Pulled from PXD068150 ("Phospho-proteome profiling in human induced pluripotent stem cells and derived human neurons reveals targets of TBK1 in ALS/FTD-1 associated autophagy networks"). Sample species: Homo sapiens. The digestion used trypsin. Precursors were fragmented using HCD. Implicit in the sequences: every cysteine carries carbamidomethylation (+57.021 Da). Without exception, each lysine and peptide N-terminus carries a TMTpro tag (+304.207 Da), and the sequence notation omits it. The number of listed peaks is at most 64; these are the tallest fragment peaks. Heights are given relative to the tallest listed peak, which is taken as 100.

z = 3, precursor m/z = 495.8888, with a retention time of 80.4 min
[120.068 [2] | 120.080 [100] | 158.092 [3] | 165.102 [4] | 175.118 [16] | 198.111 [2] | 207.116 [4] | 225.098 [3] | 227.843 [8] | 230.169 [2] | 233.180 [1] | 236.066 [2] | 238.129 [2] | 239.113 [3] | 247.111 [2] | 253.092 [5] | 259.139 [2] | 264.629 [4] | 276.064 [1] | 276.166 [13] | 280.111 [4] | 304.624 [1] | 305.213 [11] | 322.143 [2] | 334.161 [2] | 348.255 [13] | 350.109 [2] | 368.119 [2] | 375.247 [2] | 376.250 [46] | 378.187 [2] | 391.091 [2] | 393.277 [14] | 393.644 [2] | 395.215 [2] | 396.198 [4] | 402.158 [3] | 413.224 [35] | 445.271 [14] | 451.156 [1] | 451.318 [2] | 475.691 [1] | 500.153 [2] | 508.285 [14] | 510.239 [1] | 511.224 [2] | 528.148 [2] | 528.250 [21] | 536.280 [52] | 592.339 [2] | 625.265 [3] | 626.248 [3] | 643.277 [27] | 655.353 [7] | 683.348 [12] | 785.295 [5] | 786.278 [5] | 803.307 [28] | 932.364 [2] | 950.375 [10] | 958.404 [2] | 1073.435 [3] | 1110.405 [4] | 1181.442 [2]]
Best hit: ACFCDDHTR
ID confidence: 99%
Molecular formula: C54[13C]7H93N17[15N]2O20S2
Precursor error: -1.0 ppm
Cleavages seen: 8 of 8
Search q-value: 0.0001
From protein: Zinc finger protein 330 (ZNF330, Q9Y3S2)
Position in protein: 191-199
Organism: Homo sapiens
Observed mass: 1484.645 Da
Labelled peaks: {"immonium F": 120.080, "y1-NH3": 158.092, "y1": 175.118, "y3-H2O++": 198.111, "y3++": 207.116, "DH-CO internal": 225.098, "HT internal": 239.113, "DH internal": 253.092, "y2-NH3": 259.139, "y4++": 264.629, "CD internal": 276.064, "y2": 276.166, "whole tag": 305.213, "y5++": 322.143, "a1": 348.255, "DDH internal": 368.119, "b1": 376.250, "CDD internal": 391.091, "y6-NH3++": 393.644, "y3-H2O": 395.215, "y3-NH3": 396.198, "y6++": 402.158, "y3": 413.224, "y7++": 475.691, "a2": 508.285, "y4-H2O": 510.239, "y4-NH3": 511.224, "CDDH internal": 528.148, "y4": 528.250, "b2": 536.280, "y5-H2O": 625.265, "y5-NH3": 626.248, "y5": 643.277, "a3": 655.353, "b3": 683.348, "y6-H2O": 785.295, "y6-NH3": 786.278, "y6": 803.307, "y7-H2O": 932.364, "y7": 950.375, "b5": 958.404, "b6": 1073.435, "y8": 1110.405}